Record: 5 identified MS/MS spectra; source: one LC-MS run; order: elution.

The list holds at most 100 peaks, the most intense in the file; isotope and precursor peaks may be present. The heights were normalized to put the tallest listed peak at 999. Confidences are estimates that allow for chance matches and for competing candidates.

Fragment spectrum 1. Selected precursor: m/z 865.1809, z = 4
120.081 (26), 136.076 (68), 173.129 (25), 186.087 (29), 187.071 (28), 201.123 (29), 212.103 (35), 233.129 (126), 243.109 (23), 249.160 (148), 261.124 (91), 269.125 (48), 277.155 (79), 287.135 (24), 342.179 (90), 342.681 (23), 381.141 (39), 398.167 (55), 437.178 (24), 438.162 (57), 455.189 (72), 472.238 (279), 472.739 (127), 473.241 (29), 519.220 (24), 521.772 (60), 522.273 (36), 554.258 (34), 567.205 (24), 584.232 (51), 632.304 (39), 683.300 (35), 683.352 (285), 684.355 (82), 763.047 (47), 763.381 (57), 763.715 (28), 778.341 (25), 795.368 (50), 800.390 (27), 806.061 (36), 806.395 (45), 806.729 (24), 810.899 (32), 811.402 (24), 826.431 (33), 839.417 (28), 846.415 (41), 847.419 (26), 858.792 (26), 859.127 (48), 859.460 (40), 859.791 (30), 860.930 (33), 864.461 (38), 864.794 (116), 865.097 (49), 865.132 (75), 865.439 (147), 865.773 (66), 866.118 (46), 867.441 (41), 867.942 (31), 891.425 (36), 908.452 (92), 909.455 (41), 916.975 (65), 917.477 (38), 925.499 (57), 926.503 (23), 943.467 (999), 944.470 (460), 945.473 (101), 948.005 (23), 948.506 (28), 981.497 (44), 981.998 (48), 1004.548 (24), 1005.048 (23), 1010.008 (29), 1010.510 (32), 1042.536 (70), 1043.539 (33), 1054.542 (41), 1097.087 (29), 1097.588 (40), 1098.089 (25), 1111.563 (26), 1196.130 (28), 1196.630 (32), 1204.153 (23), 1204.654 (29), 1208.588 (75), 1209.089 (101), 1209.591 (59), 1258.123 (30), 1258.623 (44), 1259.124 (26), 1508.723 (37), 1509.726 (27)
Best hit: YIFENQLPGSLKDDIVEGPNGEVPYPFTYR
Confidence in the match: 0.99
Modifications: none; Calculated monoisotopic mass: 3456.6878 Da; From protein: Oxalate decarboxylase OxdC (oxdC, O34714); Protein's organism: Bacillus subtilis
Fragment matches: 120.08 imm. F, 136.08 imm. Y, 173.13 internal SL-CO, 187.07 internal EG, 201.12 internal SL, 212.10 internal PN, 233.13 internal PY-CO, 243.11 internal NQ, 249.16 a2+, 261.12 internal PY, 269.13 internal GPN, 277.16 b2+, 342.18 y5++, 342.68 y5++ M+1, 398.17 internal EGPN, 472.24 y7++, 472.74 y7++ M+1, 473.24 y7++ M+2, 519.22 internal FENQ, 521.77 y8++, 522.27 y8++ M+1, 683.35 y5+, 684.36 y5+ M+1, 778.34 b6-NH3+, 795.37 b6+, 810.90 b14++, 811.40 b14++ M+1, 846.42 y6+, 847.42 y6+ M+1, 860.93 prec-NH3++++, 867.44 b15++, 867.94 b15++ M+1, 891.43 b7-NH3+, 908.45 b7+, 909.46 b7+ M+1, 916.98 b16++, 917.48 b16++ M+1, 943.47 y7+, 944.47 y7+ M+1, 945.47 y7+ M+2, 981.50 b17++, 982.00 b17++ M+1, 1010.01 b18++, 1010.51 b18++ M+1, 1042.54 y8+, 1043.54 y8+ M+1, 1208.59 b22++, 1209.09 b22++ M+1, 1209.59 b22++ M+2, 1258.12 b23++, 1258.62 b23++ M+1, 1259.12 b23++ M+2

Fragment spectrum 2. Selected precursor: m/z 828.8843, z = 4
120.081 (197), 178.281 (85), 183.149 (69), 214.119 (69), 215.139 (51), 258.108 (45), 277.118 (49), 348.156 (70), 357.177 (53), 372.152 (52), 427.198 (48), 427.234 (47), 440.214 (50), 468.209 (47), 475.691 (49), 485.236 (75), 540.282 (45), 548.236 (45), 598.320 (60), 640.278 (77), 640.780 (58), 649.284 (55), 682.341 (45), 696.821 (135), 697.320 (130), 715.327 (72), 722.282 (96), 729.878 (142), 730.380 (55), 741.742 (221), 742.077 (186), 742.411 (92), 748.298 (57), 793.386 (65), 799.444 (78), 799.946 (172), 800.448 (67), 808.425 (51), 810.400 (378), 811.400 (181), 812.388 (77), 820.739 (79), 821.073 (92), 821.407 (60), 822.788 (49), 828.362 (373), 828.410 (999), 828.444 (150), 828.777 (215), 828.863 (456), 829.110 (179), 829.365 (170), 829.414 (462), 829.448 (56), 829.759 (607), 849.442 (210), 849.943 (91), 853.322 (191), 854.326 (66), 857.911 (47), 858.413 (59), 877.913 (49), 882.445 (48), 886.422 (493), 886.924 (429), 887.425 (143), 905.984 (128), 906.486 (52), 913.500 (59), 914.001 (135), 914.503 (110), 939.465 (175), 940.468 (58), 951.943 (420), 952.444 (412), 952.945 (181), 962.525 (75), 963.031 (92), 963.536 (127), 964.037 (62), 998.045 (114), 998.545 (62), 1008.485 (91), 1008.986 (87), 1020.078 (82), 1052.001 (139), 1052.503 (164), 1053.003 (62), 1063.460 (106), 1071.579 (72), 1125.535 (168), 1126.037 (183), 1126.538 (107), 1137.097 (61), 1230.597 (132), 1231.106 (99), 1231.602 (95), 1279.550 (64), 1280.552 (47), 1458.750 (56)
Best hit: EAFEAC[+71.0371]MPIFSLMGENIQYQGPAGSGQHTK
Confidence in the match: 0.90
From protein: Uncharacterized oxidoreductase YkwC (ykwC, O34948); Protein's organism: Bacillus subtilis
Fragment matches: 120.08 imm. F, 277.12 internal FE, 348.16 b3+, 357.18 internal ENI, 485.24 internal ENIQ, 548.24 b5+, 722.28 b6+, 793.39 y15++, 820.74 y23+++, 821.07 y23+++ M+1, 821.41 y23+++ M+2, 853.32 b7+, 854.33 b7+ M+1, 857.91 y16++, 858.41 y16++ M+1, 877.91 y17-NH3++, 882.45 y9+, 886.42 y17++, 886.92 y17++ M+1, 887.43 y17++ M+2, 939.47 y10+, 940.47 y10+ M+1, 951.94 y18++, 952.44 y18++ M+1, 952.95 y18++ M+2, 1008.49 y19++, 1008.99 y19++ M+1, 1052.00 y20++, 1052.50 y20++ M+1, 1053.00 y20++ M+2, 1063.46 b9+, 1125.54 y21++, 1126.04 y21++ M+1, 1126.54 y21++ M+2, 1230.60 y12+, 1231.60 y12+ M+1, 1279.55 b11-H2O+, 1280.55 b11-H2O+ M+1

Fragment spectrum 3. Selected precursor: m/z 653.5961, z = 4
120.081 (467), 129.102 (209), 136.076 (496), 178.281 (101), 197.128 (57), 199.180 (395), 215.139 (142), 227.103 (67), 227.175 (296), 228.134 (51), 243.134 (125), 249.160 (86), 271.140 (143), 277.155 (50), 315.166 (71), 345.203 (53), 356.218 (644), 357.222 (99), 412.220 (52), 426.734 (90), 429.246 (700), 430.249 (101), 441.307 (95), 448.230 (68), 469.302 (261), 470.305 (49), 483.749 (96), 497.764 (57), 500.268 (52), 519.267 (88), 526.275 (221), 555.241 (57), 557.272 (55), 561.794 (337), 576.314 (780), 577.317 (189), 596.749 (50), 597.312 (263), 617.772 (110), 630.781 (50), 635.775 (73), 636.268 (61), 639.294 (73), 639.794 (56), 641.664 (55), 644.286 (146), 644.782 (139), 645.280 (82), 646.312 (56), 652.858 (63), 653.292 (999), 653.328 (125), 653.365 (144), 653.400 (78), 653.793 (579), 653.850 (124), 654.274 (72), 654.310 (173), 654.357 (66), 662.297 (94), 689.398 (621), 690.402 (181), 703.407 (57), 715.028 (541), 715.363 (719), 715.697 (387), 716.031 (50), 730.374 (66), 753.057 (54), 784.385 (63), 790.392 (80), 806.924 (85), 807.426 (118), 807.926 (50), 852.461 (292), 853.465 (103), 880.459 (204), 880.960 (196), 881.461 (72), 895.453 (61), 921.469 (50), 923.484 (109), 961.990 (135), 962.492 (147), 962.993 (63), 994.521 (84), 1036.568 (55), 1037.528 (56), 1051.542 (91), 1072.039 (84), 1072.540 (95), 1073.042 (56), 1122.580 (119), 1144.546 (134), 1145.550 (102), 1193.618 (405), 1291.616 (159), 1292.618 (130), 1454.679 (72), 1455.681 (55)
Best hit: LIEIPGFSC[+71.0371]VKPEGAFYLFPNAK
Confidence in the match: 0.90
From protein: Aspartate aminotransferase (aspB, P53001); Protein's organism: Bacillus subtilis
Fragment matches: 120.08 imm. F, 129.10 y1-H2O+, 136.08 imm. Y, 199.18 a2+, 215.14 internal IE-CO, 227.10 internal PE, 227.18 b2+, 243.13 internal IE, 249.16 internal YL-CO, 277.16 internal YL, 315.17 y3-NH3+, 345.20 y6++, 356.22 b3+, 357.22 b3+ M+1, 412.22 y4-NH3+, 426.73 y7++, 429.25 y4+, 430.25 y4+ M+1, 441.31 a4+, 469.30 b4+, 470.31 b4+ M+1, 500.27 y8++, 576.31 y5+, 577.32 y5+ M+1, 662.30 internal PGFSC[+71.0371]V, 689.40 y6+, 690.40 y6+ M+1, 715.03 y19+++, 715.36 y19+++ M+1, 715.70 y19+++ M+2, 716.03 y19+++ M+3, 806.92 b15++, 807.43 b15++ M+1, 807.93 b15++ M+2, 852.46 y7+, 853.47 y7+ M+1, 880.46 b16++, 880.96 b16++ M+1, 881.46 b16++ M+2, 921.47 y16++, 961.99 b17++, 962.49 b17++ M+1, 962.99 b17++ M+2, 1072.04 y19++, 1072.54 y19++ M+1, 1073.04 y19++ M+2

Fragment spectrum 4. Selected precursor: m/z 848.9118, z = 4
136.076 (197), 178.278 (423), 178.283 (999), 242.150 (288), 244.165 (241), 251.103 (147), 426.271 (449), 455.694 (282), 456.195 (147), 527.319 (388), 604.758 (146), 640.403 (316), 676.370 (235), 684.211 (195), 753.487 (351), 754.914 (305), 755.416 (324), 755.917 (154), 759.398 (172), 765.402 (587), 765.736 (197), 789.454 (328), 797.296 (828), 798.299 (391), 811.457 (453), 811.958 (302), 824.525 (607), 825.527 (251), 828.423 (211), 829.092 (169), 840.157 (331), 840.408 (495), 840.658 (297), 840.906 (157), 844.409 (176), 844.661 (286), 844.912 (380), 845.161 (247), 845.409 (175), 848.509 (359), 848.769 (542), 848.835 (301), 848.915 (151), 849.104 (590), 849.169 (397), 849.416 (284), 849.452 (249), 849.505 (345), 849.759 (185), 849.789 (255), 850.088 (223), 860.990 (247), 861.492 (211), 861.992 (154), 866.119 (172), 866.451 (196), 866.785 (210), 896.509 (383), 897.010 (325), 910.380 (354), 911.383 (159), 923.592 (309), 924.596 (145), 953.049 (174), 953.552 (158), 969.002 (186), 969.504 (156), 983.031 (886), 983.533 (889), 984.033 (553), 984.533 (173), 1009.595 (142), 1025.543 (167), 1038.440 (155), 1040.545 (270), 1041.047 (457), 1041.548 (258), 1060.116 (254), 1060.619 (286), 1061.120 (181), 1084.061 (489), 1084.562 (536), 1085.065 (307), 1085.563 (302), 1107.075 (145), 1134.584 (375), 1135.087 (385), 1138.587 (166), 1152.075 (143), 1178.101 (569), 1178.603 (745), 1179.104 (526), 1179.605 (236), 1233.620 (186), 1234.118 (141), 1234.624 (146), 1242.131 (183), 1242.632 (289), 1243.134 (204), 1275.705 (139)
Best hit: GC[+71.0371]DC[+71.0371]YIIQSTSDPVNEHIMELLIMVDALK
Confidence in the match: 0.90
From protein: Ribose-phosphate pyrophosphokinase (prs, P14193); Protein's organism: Bacillus subtilis
Fragment matches: 136.08 imm. Y, 527.32 y5-H2O+, 676.37 y6+, 684.21 b5+, 754.91 y13-NH3++, 755.42 y13-NH3++ M+1, 755.92 y13-NH3++ M+2, 789.45 y7+, 797.30 b6+, 798.30 b6+ M+1, 828.42 y22+++, 844.41 prec-H2O++++, 844.66 prec-NH3++++, 844.91 prec-NH3++++ M+1, 845.16 prec-NH3++++ M+2, 845.41 prec-NH3++++ M+3, 848.92 prec++++, 849.17 prec++++ M+1, 849.42 prec++++ M+2, 866.12 y23+++, 866.45 y23+++ M+1, 866.79 y23+++ M+2, 910.38 b7+, 911.38 b7+ M+1, 983.03 y17++, 983.53 y17++ M+1, 984.03 y17++ M+2, 984.53 y17++ M+3, 1038.44 b8+, 1040.55 y18++, 1041.05 y18++ M+1, 1041.55 y18++ M+2, 1084.06 y19++, 1084.56 y19++ M+1, 1085.07 y19++ M+2, 1085.56 y19++ M+3, 1134.58 y20++, 1135.09 y20++ M+1, 1178.10 y21++, 1178.60 y21++ M+1, 1179.10 y21++ M+2, 1179.61 y21++ M+3, 1233.62 y22-NH3++, 1234.12 y22-NH3++ M+1, 1234.62 y22-NH3++ M+2, 1242.13 y22++, 1242.63 y22++ M+1, 1243.13 y22++ M+2, 1275.71 y11+

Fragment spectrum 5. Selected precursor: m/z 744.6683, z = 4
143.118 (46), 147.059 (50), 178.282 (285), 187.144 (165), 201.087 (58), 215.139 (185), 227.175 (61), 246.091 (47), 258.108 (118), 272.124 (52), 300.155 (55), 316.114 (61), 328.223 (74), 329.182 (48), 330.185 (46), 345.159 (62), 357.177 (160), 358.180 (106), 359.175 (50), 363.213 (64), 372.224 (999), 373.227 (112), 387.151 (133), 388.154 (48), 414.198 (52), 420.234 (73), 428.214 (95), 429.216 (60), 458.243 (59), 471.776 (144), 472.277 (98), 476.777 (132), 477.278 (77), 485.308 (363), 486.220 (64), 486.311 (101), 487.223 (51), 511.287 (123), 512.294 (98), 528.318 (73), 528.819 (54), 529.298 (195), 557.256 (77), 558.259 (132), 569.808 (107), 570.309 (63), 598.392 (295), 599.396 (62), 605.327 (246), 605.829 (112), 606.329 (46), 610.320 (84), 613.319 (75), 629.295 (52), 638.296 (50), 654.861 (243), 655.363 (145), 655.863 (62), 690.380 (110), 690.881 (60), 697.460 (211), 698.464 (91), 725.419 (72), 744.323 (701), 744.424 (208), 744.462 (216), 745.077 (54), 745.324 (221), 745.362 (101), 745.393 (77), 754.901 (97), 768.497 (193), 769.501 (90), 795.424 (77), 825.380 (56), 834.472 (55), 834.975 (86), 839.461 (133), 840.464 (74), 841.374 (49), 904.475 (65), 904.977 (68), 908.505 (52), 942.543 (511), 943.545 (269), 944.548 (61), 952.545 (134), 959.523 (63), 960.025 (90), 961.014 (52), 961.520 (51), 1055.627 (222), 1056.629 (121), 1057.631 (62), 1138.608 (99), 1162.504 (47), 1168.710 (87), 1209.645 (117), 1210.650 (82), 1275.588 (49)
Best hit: TLISNPVNIADAVAEADLLIC[+71.0371]AVLIPGAK
Confidence in the match: 0.90
From protein: Alanine dehydrogenase (ald, Q08352); Protein's organism: Bacillus subtilis
Fragment matches: 187.14 a2+, 201.09 internal AE, 215.14 b2+, 227.18 internal LI, 246.09 internal C[+71.0371]A, 258.11 internal ADA, 272.12 internal AEA, 300.16 internal IAD, 316.11 internal EAD, 328.22 b3+, 345.16 internal C[+71.0371]AV, 357.18 internal ADAV, 359.18 internal IC[+71.0371]A, 372.22 y4+, 373.23 y4+ M+1, 387.15 internal AEAD, 388.15 internal AEAD M+1, 414.20 internal NIAD, 458.24 internal IC[+71.0371]AV, 471.78 y9++, 472.28 y9++ M+1, 485.31 y5+, 486.31 y5+ M+1, 511.29 b5-H2O+, 528.32 y10++, 528.82 y10++ M+1, 529.30 b5+, 598.39 y6+, 599.40 y6+ M+1, 610.32 internal PVNIAD, 697.46 y7+, 698.46 y7+ M+1, 725.42 b7+, 768.50 y8+, 769.50 y8+ M+1, 834.47 y16++, 834.98 y16++ M+1, 839.46 b8+, 840.46 b8+ M+1, 942.54 y9+, 943.55 y9+ M+1, 944.55 y9+ M+2, 952.55 b9+, 1055.63 y10+, 1056.63 y10+ M+1, 1057.63 y10+ M+2, 1138.61 b11+, 1168.71 y11+, 1209.65 b12+, 1210.65 b12+ M+1

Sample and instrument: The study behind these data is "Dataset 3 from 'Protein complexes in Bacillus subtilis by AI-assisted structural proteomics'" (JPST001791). The sample was obtained from Bacillus subtilis subsp. subtilis str. 168. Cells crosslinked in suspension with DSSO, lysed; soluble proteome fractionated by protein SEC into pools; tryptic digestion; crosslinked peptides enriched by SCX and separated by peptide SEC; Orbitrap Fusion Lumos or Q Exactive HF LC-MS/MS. The proteins underwent trypsin digestion. MS/MS acquired on Orbitrap Fusion Lumos.